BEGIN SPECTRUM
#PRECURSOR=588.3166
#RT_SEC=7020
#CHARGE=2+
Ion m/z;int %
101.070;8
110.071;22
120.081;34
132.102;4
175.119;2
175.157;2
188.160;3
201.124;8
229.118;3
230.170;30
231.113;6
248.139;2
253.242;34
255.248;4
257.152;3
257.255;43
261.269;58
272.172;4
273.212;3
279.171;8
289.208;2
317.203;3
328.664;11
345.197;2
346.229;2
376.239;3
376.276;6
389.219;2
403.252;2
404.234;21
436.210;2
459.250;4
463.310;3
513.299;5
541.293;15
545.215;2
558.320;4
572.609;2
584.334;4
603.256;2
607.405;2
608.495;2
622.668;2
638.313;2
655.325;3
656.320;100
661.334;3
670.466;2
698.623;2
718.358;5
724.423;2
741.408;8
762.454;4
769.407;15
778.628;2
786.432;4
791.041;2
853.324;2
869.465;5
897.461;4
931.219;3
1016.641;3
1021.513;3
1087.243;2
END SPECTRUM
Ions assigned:
m/z 101.070: Imm-Q
m/z 110.071: Imm-H
m/z 120.081: Imm-F
m/z 132.102: y1
m/z 201.124: internal DL-CO
m/z 229.118: internal DL
m/z 230.170: tag ion
m/z 279.171: y2
m/z 289.208: a1
m/z 317.203: b1
m/z 328.664: b4++
m/z 376.239: a2
m/z 389.219: y3-H2O
m/z 404.234: b2
m/z 513.299: a3
m/z 541.293: b3
m/z 638.313: b4-H2O
m/z 656.320: b4
m/z 741.408: a5
m/z 769.407: b5
m/z 869.465: a6
m/z 897.461: b6
Rank 1: (tmt)-SSHDLQFL
Confidence in the match: 99%
Modifications: a TMT 6/10/11-plex tag on the N-terminus; Share of listed intensity explained: 56%; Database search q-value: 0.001

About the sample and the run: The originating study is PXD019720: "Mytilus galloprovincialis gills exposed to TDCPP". This sample is of Mytilus galloprovincialis origin. The sample: run type: fraction series; material: gills; mixed conditions: control, solvent control (acetone) and TDCPP 10 µg/L at 7 and 28 days; extract: high pH reversed-phase peptide fraction; fraction: fraction 6. Peptides were generated by digestion with trypsin. The experiment used LTQ Orbitrap Elite as its mass spectrometer.